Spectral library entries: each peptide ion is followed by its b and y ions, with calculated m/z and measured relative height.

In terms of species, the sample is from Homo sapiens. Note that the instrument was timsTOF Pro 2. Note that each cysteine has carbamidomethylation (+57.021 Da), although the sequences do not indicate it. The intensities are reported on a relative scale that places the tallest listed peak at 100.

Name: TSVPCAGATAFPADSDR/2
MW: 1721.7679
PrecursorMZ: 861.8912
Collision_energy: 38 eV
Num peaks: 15
377.178 61 y3
616.276 30 b6
660.295 68 y6
673.297 63 b7
744.334 100 b8
807.363 51 y7
878.400 49 y8
916.419 42 b10
979.448 44 y9
1050.485 56 y10
1063.488 40 b11
1107.506 59 y11
1160.541 47 b12
1178.544 56 y12
1435.627 64 y14

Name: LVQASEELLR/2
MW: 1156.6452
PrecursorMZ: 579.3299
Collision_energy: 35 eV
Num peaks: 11
341.218 29 b3
401.287 26 y3
412.255 20 b4
499.287 22 b5
530.330 35 y4
628.330 15 b6
659.372 22 y5
746.404 31 y6
817.441 34 y7
945.500 100 y8
1044.568 23 y9

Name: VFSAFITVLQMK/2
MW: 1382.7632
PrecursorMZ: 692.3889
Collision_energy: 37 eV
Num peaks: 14
247.144 36 b2
278.153 78 y2
334.176 59 b3
405.213 42 b4
406.212 54 y3
519.296 47 y4
618.364 45 y5
665.366 52 b6
719.412 100 y6
832.496 71 y7
979.565 58 y8
1050.602 47 y9
1137.634 60 y10
1284.702 39 y11

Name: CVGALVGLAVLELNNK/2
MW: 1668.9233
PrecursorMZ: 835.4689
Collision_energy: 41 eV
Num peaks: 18
260.106 55 b2
317.128 65 b3
375.199 77 y3
388.165 100 b4
488.283 70 y4
501.249 48 b5
600.317 25 b6
617.325 9 y5
657.339 49 b7
730.409 45 y6
829.478 10 y7
900.515 50 y8
1013.599 18 y9
1070.620 25 y10
1169.689 42 y11
1282.773 56 y12
1353.810 26 y13
1410.832 9 y14

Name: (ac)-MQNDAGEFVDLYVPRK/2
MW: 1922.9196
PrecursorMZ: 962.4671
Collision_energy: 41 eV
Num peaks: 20
302.117 9 b2
303.214 22 y2
400.267 100 y3
416.160 4 b3
499.335 35 y4
531.187 78 b4
602.224 42 b5
659.245 40 b6
662.398 20 y5
775.482 39 y6
788.288 34 b7
890.509 41 y7
935.356 17 b8
989.578 27 y8
1034.425 32 b9
1136.646 4 y9
1149.452 15 b10
1265.689 16 y10
1322.710 10 y11
1393.747 15 y12

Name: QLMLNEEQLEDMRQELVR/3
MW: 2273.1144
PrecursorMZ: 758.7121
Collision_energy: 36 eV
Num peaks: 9
373.190 60 b3
466.261 100 y7++
644.838 67 y10++
773.388 88 y12++
894.931 96 y14++
931.514 10 y7
951.473 91 y15++
1016.993 62 y16++
1050.509 98 b17++

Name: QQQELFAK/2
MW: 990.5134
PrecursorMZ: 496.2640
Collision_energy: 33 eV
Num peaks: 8
218.150 47 y2
365.218 49 y3
385.183 35 b3
478.302 100 y4
514.226 39 b4
607.345 34 y5
735.404 19 y6
863.462 24 y7

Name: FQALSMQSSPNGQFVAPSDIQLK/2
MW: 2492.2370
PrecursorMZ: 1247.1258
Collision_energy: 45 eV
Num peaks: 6
800.451 100 y7
871.488 52 y8
893.419 76 b8
970.557 43 y9
1513.801 86 y14
1622.763 41 b15

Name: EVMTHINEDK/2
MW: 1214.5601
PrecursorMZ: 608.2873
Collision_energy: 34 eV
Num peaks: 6
505.225 40 y4
618.309 48 y5
711.349 58 b6
755.368 79 y6
856.416 27 y7
987.456 100 y8

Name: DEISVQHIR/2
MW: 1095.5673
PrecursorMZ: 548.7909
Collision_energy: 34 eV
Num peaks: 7
245.077 72 b2
425.262 100 y3
553.320 68 y4
652.389 52 y5
739.421 99 y6
809.379 37 b7
852.505 86 y7

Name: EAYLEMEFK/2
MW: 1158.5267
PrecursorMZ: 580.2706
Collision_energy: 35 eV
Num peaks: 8
294.181 75 y2
364.150 50 b3
423.224 59 y3
554.264 39 y4
683.307 48 y5
796.391 100 y6
959.454 36 y7
1030.491 30 y8

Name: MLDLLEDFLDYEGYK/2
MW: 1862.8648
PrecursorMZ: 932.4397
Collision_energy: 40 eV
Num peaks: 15
360.159 23 b3
473.243 83 b4
496.240 58 y4
586.327 52 b5
659.304 100 y5
715.370 59 b6
774.330 48 y6
830.396 60 b7
887.415 39 y7
1034.483 44 y8
1090.549 31 b9
1149.510 57 y9
1278.552 26 y10
1391.637 67 y11
1619.748 54 y13